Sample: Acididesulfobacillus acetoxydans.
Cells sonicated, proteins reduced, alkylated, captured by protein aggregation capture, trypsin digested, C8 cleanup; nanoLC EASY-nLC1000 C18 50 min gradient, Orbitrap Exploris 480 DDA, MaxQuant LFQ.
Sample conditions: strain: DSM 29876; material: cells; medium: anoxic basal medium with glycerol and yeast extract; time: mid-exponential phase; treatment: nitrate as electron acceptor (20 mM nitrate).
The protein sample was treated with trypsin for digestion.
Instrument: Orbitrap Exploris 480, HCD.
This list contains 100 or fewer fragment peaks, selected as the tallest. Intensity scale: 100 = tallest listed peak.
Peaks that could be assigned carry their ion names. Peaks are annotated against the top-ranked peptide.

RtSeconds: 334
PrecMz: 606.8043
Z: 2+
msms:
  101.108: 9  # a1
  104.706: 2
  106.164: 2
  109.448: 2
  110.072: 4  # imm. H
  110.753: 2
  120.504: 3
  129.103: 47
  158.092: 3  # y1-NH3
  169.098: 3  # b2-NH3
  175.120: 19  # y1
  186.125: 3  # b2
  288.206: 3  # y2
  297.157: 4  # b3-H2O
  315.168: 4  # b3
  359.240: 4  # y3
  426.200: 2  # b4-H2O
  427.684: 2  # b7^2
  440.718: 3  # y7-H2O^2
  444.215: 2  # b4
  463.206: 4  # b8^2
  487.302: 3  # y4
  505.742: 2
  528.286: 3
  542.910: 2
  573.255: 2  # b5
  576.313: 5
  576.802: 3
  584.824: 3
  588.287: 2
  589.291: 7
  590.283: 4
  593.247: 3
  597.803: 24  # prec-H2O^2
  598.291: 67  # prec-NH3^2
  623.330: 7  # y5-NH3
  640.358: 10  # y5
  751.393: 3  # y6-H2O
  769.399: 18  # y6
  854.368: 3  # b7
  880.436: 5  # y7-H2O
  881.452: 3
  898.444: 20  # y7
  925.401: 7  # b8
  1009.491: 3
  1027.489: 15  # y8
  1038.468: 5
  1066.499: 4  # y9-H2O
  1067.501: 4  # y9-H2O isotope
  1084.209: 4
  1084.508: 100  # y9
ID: KGEEEH(+15.99)QALR 0.90
Modified residues: oxidation on H6 | Calculated monoisotopic mass: 1211.5895 Da | Precursor mass error: +3.8 ppm | Backbone bonds with an ion: 9 of 9 | From protein: Polyhydroxyalkanoate synthesis regulator (DEACI_0844, A0A8S0WEJ7) | Location: 51-60 | Precursor neutral mass: 1211.594 Da